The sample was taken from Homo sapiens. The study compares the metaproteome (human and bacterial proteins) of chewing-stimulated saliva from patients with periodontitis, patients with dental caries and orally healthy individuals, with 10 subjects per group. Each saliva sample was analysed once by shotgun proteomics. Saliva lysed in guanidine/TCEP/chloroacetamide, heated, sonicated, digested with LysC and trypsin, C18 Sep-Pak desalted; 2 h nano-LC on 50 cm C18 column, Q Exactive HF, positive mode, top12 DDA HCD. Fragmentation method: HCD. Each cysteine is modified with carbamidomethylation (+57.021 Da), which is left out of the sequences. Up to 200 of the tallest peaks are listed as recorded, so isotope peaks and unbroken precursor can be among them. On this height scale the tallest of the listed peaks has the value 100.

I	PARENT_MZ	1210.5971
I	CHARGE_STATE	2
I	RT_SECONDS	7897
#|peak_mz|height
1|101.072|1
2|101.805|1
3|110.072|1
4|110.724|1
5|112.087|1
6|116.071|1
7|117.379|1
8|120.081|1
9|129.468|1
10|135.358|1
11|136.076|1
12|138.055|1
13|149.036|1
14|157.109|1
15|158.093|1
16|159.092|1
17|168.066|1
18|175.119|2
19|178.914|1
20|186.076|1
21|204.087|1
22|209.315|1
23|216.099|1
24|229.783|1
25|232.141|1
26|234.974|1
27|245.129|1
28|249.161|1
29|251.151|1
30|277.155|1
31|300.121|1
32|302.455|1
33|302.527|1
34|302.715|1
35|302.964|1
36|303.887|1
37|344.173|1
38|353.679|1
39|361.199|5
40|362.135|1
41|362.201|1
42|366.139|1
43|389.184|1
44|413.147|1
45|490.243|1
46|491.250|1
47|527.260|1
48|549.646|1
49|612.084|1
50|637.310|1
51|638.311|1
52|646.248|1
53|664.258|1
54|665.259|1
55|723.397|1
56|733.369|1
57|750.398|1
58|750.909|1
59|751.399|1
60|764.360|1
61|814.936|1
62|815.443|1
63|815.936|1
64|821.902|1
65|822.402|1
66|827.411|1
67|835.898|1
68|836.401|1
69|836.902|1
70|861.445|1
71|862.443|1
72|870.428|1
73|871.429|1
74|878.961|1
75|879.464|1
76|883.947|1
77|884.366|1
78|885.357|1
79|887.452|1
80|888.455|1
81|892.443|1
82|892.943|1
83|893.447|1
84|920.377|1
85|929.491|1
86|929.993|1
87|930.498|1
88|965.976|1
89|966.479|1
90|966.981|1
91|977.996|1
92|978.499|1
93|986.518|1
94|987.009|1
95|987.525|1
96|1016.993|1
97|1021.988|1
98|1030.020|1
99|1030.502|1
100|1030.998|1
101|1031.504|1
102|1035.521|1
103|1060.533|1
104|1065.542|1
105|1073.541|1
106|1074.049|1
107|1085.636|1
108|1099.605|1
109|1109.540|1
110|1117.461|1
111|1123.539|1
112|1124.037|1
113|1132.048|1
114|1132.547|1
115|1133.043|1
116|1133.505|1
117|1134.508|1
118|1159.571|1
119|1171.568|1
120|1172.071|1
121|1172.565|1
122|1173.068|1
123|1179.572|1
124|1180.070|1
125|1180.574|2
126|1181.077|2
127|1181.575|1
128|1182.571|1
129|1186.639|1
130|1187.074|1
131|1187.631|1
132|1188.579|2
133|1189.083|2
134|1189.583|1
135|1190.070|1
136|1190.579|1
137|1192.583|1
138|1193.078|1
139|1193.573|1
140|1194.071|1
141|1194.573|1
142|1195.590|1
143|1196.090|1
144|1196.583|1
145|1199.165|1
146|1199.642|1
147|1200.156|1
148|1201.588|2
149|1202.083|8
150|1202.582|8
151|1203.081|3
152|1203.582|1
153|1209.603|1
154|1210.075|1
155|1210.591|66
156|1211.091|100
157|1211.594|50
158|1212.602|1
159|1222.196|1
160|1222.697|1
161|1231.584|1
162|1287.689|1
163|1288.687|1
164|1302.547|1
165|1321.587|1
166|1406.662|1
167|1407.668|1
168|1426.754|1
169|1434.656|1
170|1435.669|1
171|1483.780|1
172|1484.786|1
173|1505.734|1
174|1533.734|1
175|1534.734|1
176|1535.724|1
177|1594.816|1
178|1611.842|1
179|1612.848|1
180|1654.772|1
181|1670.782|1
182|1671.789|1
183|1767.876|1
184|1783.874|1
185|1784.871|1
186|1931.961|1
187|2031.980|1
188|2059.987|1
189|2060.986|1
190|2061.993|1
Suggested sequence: [-17.0265]-QYSSNTQQGRTSIVHLFEWR
Probability correct: 99%
PTMs: cyclisation to pyroglutamate on the N-terminus; Formula: C107H158N32O33; Theoretical neutral mass: 2419.1669 Da; Mass error: +5.3 ppm; Matched intensity: 92%; Measured neutral mass: 2419.180 Da; Order not shown by the fragments: Q1-Y2, S4-N5, G9-R10
Identified fragments: 101.07 imm. Q, 110.07 imm. H, 112.09 imm. R-NH3, 120.08 imm. F, 136.08 imm. Y, 157.11 y1-H2O, 158.09 y1-NH3, 159.09 imm. W, 175.12 y1, 216.10 int(NT), 251.15 int(HL), 344.17 y2-NH3, 361.20 y2, 362.14 b3, 362.20 y2 iso1, 490.24 y3, 491.25 y3 iso1, 527.26 int(HLFE), 637.31 y4, 638.31 y4 iso1, 646.25 b6-H2O, 664.26 b6, 665.26 b6 iso1, 733.37 y5-NH3, 750.40 y5, 751.40 y5 iso1, 814.94 y13(2+), 815.44 y13(2+) iso1, 835.90 b15(2+), 836.40 b15(2+) iso1, 836.90 b15(2+) iso2, 870.43 y6-NH3, 871.43 y6-NH3 iso1, 878.96 y14(2+), 879.46 y14(2+) iso1, 887.45 y6, 888.46 y6 iso1, 892.44 b16(2+), 892.94 b16(2+) iso1, 893.45 b16(2+) iso2, 920.38 b8, 929.49 y15(2+), 929.99 y15(2+) iso1, 930.50 y15(2+) iso2, 965.98 b17(2+), 966.48 b17(2+) iso1, 966.98 b17(2+) iso2, 978.00 y16-NH3(2+), 978.50 y16-NH3(2+) iso1, 986.52 y7, 987.53 y7 iso1, 1021.99 b18-NH3(2+), 1030.02 y17(2+), 1030.50 b18(2+), 1031.00 b18(2+) iso1, 1031.50 b18(2+) iso2, 1073.54 y18(2+), 1074.05 y18(2+) iso1, 1099.61 y8, 1123.54 b19(2+), 1124.04 b19(2+) iso1, 1133.51 b10, 1134.51 b10 iso1, 1186.64 y9, 1201.59 p-H2O(2+), 1202.08 p-NH3(2+), 1202.58 p-NH3(2+) iso1, 1203.08 p-NH3(2+) iso2, 1203.58 p-NH3(2+) iso3, 1210.59 p(2+), 1211.09 p(2+) iso1, 1211.59 p(2+) iso2, 1287.69 y10, 1288.69 y10 iso1, 1321.59 b12, 1406.66 a13, 1407.67 a13 iso1, 1426.75 y11-NH3, 1434.66 b13, 1435.67 b13 iso1, 1483.78 y12-NH3, 1484.79 y12-NH3 iso1, 1505.73 a14, 1533.73 b14, 1534.73 b14 iso1, 1611.84 y13-NH3, 1612.85 y13-NH3 iso1, 1670.78 b15, 1671.79 b15 iso1, 1783.87 b16, 1784.87 b16 iso1, 2031.98 a18, 2059.99 b18, 2060.99 b18 iso1, 2061.99 b18 iso2